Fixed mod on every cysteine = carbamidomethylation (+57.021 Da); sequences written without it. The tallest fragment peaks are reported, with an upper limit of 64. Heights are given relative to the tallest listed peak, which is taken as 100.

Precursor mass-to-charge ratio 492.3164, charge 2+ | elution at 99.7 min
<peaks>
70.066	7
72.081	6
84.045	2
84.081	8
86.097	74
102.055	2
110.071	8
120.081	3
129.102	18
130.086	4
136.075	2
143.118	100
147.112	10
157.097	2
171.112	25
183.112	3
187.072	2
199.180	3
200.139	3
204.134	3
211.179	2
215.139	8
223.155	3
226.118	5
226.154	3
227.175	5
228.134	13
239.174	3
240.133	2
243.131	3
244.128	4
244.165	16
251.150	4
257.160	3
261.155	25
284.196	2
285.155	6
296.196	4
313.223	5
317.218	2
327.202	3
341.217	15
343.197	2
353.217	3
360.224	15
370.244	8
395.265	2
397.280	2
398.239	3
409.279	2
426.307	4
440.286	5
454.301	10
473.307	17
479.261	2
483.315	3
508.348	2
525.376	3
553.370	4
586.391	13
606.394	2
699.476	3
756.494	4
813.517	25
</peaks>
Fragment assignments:
147.11 → y(1) +K
261.16 → y(2) +N
360.22 → y(3) +V
473.31 → y(4) +L
586.39 → y(5) +I
699.48 → y(6) +L
756.49 → y(7) +G
813.52 → y(8) +G
171.11 → b(2) +GL
228.13 → b(3) +G
285.16 → b(4) +G
398.24 → b(5) +L
129.10 → y(1)-H2O
130.09 → y(1)-NH3
244.13 → y(2)-NH3
343.20 → y(3)-NH3
606.39 → b(7)-H2O
143.12 → a(2)
200.14 → a(3)
257.16 → a(4)
370.24 → a(5)
483.32 → parent-H2O++
199.18 → int. LI-CO
227.18 → int. LI
284.20 → int. GLI
327.20 → int. LVN
341.22 → int. LGGL
397.28 → int. GLIL
440.29 → int. ILVN
72.08 → imm V
84.08 → imm K-NH3
86.10 → imm L/I
Peptide: GLGGLILVNK [0.99]
Modified residues: none
Formula: C45H82N12O12
Matched intensity: 78%
Neutral mass: 982.618 Da
Residues whose order the peaks leave open: G1-L2

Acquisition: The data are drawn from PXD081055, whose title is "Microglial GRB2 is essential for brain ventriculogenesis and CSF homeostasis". Taxonomy: Mus musculus. Sample conditions: material: whole brain; genotype: wild type (Grb2 fl/fl control). Peptides were produced with trypsin as the protease. Instrument and fragmentation method: Q Exactive Plus, HCD.